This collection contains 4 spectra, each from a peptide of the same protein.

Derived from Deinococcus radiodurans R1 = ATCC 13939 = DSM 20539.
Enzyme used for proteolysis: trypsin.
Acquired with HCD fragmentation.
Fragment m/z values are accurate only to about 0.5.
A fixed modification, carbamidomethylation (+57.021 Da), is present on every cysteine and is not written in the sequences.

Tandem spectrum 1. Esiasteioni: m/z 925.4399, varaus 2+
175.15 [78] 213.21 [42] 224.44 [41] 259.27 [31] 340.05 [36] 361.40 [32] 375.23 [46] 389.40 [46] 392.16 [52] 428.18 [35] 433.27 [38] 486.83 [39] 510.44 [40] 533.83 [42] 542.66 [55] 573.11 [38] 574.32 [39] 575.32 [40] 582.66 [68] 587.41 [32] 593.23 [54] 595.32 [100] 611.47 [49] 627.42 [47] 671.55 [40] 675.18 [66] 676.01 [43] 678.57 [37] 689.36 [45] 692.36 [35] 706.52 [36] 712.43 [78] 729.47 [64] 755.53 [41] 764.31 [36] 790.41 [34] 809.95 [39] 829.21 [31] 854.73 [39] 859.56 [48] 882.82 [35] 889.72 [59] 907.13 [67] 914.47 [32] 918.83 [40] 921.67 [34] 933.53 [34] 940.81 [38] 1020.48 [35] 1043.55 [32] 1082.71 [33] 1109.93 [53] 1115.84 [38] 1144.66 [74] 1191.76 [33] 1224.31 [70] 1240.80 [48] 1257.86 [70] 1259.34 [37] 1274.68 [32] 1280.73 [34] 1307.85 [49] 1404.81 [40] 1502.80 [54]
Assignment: LNM[+15.9949]AFLTENADQDPVR
Match probability: 0.99
Annotated peaks: 175.15: y1, 375.23: b3, 428.18: b4-H2O, 573.11: y10++, 575.32: b5-H2O, 593.23: b5, 706.52: b6, 729.47: y6, 790.41: b7-NH3, 914.47: y8, 1043.55: y9, 1144.66: y10, 1257.86: y11, 1404.81: y12

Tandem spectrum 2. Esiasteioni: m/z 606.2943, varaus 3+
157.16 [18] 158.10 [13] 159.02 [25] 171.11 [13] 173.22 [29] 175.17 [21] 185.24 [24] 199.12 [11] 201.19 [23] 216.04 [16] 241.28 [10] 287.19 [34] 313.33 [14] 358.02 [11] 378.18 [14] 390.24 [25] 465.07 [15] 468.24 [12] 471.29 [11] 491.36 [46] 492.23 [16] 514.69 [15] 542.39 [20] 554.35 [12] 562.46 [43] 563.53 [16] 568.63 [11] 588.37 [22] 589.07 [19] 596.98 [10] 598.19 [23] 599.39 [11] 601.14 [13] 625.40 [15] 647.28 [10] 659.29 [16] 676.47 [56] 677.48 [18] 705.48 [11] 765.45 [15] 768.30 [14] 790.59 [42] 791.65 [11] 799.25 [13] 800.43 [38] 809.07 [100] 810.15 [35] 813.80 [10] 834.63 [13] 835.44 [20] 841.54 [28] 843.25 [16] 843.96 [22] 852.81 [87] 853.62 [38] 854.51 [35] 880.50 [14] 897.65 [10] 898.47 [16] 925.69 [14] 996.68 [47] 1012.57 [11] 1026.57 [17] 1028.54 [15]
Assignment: LSSGRPNEWNNATQSR
Match probability: 0.99
Annotated peaks: 157.16: y1-H2O, 173.22: a2, 175.17: y1, 201.19: b2, 390.24: y3, 491.36: y4, 492.23: y4 isotope, 514.69: b9++, 562.46: y5, 563.53: y5 isotope, 676.47: y6, 677.48: y6 isotope, 705.48: b13-H2O++, 765.45: y13++, 790.59: y7, 791.65: y7 isotope, 809.07: y14++, 841.54: b8, 852.81: y15++

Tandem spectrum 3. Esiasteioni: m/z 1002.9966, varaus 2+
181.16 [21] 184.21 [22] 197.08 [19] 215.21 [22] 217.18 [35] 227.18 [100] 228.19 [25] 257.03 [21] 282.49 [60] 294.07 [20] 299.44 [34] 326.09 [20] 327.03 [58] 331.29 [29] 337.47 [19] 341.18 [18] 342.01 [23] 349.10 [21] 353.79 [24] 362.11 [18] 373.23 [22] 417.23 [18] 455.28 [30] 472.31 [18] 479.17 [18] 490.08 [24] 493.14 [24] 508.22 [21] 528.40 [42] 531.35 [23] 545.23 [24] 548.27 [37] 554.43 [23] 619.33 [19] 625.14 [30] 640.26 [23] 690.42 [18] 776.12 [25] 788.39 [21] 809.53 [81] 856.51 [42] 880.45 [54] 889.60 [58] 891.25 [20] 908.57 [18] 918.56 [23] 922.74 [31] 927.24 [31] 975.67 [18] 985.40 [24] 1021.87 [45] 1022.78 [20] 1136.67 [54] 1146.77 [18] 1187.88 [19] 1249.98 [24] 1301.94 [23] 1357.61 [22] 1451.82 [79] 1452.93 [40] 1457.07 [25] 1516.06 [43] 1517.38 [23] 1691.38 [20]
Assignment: DLPEVSDLDVINFSGQTR
Match probability: 0.99
Annotated peaks: 326.09: b3, 455.28: b4, 531.35: y5-NH3, 548.27: y5, 554.43: b5, 776.12: y14++, 809.53: y7, 922.74: y8, 1021.87: y9, 1022.78: y9 isotope, 1136.67: y10, 1249.98: y11, 1451.82: y13, 1452.93: y13 isotope

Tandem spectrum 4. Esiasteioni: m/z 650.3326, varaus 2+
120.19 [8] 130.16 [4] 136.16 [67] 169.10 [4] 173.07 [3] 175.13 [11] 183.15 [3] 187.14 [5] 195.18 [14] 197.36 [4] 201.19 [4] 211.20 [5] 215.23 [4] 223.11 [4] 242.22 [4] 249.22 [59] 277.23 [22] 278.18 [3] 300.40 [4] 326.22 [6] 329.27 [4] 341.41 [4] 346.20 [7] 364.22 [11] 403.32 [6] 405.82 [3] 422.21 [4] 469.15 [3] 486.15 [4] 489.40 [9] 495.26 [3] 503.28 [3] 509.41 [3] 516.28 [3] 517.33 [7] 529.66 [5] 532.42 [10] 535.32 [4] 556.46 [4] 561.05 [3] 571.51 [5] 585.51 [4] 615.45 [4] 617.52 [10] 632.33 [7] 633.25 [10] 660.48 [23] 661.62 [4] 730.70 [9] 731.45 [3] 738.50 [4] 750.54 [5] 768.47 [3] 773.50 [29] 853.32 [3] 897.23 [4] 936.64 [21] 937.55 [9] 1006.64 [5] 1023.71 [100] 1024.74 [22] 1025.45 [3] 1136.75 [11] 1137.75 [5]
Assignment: YLSYLQEVER
Match probability: 0.99
Annotated peaks: 175.13: y1, 249.22: a2, 277.23: b2, 346.20: b3-H2O, 364.22: b3, 403.32: y3, 509.41: b4-H2O, 532.42: y4, 660.48: y5, 661.62: y5 isotope, 750.54: b6-H2O, 768.47: b6, 773.50: y6, 936.64: y7, 937.55: y7 isotope, 1006.64: y8-NH3, 1023.71: y8, 1024.74: y8 isotope, 1136.75: y9, 1137.75: y9 isotope

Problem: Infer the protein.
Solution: peptidoglycan glycosyltransferase (DR_0479, Q9RX36).

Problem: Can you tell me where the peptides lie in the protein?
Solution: DLPEVSDLDVINFSGQTR (75-92), YLSYLQEVER (344-353), LSSGRPNEWNNATQSR (417-432), LNMAFLTENADQDPVR (697-712).

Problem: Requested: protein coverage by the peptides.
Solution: Sequence coverage: 60/873 residues, 7%.